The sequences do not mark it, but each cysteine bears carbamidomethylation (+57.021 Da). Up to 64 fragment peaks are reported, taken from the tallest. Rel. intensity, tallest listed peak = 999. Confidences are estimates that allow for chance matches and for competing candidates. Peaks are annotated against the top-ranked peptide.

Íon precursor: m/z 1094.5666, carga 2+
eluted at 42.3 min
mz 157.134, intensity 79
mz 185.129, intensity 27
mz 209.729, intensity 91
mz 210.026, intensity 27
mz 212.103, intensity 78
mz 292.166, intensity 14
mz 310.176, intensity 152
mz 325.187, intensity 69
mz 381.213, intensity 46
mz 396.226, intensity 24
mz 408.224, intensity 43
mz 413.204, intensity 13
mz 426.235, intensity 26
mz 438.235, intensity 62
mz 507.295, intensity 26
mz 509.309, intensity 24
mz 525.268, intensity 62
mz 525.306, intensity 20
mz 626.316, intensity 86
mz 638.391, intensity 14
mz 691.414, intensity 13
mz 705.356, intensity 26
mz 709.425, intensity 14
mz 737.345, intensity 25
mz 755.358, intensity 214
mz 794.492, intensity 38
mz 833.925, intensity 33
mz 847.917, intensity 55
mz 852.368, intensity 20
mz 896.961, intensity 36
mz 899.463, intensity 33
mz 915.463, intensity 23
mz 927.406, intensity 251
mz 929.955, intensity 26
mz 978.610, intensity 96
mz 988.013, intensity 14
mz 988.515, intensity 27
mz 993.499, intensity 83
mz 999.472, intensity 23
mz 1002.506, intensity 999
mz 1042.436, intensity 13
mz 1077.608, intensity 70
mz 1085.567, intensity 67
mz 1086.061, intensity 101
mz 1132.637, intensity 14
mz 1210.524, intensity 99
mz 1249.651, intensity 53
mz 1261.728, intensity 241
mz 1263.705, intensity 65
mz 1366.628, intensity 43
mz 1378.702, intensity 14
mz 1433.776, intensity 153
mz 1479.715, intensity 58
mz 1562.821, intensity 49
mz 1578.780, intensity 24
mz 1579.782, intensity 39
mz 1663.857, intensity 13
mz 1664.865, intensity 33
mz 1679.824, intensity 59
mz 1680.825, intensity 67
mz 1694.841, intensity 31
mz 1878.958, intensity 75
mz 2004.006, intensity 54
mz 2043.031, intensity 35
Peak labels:
310.176: y2 +YK
381.213: y3 +A
438.235: y4 +G
525.268: y5 +S
626.316: y6 +T
755.358: y7 +E
927.406: y9 +GN(+0.98)
1042.436: y10 +D
1210.524: y12 +PA
1366.628: y13 +R
1479.715: y14 +I
1578.780: y15 +V
1679.824: y16 +T
896.961: y17^2 +L
2004.006: y19 +PN
1002.506: y19^2
185.129: b2 +AI
396.226: b4 +PN
509.309: b5 +L
709.425: b7 +TV
978.610: b9 +IR
1261.728: b12 +PAD
1433.776: b14 +GN(+0.98)
1562.821: b15 +E
1663.857: b16 +T
1878.958: b19 +SGA
292.166: y2-18
737.345: y7-18
852.368: y8-18
993.499: y19-18^2
691.414: b7-18
157.134: a2
1085.567: precursor-18^2
1086.061: precursor-17^2
212.103: int PN
325.187: int IPN
426.235: int PNLT
525.306: int PNLTV
638.391: int PNLTVI
1579.782: y15+i
1680.825: y16+i
Peptide: AIPNLTVIRPADGN(+0.98)ETSGAYK 0.99
Mods: deamidation on N14; Chemical formula: C95H154N26O33; Monoisotopic mass: 2187.1172 Da; Explained intensity: 82%; Cleavages seen: 15 of 20; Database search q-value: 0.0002; Protein: Transketolase (tktA, P73282); Location: 490-510

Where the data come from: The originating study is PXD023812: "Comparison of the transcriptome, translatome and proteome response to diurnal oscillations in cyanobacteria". Derived from Synechocystis sp. PCC 6803 substr. GT-I. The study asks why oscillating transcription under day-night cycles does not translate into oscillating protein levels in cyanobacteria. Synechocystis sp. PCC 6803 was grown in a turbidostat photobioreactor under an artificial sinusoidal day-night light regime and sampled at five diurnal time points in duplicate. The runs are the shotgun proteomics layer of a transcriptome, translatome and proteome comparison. Sample details: strain: PCC 6803 substrain GT-I; material: cells; medium: BG-11; setting: turbidostat photobioreactor, artificial day-night light regime, 7% CO2. Enzyme used for proteolysis: trypsin. Acquired on Q Exactive HF with HCD.